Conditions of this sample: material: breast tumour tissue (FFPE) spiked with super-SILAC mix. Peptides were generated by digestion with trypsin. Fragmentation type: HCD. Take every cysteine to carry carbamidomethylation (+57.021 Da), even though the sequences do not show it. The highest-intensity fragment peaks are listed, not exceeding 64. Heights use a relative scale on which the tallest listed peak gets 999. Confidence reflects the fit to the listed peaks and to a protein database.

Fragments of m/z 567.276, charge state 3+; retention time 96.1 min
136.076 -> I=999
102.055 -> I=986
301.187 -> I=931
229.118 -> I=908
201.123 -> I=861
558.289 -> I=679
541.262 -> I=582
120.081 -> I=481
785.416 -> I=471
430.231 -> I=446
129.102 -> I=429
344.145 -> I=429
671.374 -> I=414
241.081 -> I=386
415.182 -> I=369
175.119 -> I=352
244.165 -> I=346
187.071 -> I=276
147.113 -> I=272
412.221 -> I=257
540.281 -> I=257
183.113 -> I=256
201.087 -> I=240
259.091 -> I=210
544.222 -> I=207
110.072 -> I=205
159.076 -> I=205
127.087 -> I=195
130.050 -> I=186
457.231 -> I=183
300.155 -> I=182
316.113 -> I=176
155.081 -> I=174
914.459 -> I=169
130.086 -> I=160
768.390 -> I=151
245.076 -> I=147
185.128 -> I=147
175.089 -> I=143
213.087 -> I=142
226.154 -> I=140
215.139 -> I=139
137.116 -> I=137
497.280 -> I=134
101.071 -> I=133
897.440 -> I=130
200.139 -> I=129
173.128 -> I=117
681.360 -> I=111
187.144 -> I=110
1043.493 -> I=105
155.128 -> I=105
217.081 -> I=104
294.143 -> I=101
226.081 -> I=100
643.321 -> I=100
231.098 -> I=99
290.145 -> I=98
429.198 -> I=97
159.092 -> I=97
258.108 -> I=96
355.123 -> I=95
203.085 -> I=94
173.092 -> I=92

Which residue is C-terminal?
It is lysine (K).

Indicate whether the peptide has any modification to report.
No, there is none to report.

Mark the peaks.
147.113 → y1 +K
244.165 → y2 +P
301.187 → y3 +G
430.231 → y4 +E
558.289 → y5 +Q
671.374 → y6 +I
785.416 → y7 +N
914.459 → y8 +E
1043.493 → y9 +E
229.118 → b2 +ID
457.231 → b4 +LD
129.102 → y1-H2O
130.086 → y1-NH3
226.154 → y2-H2O
412.221 → y4-H2O
540.281 → y5-H2O
541.262 → y5-NH3
768.390 → y7-NH3
897.440 → y8-NH3
201.123 → a2
127.087 → GP-CO internal
155.081 → GP internal
159.076 → DA-CO internal
173.092 → AE-CO internal
187.071 → DA internal
201.087 → AE internal
231.098 → EE-CO internal
241.081 → EE-H2O internal
258.108 → QE internal
259.091 → EE internal
300.155 → LDA internal
316.113 → DAE internal
344.145 → DLD internal
415.182 → DLDA internal
429.198 → LDAE internal
101.071 → imm Q
102.055 → imm E

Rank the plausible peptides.
IDLDAEEENIQEGPK
How sure: 0.99

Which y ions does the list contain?
y1, y2, y3, y4, y5, y6, y7, y8 and y9.

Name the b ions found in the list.
b2 and b4.

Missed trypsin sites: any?
None.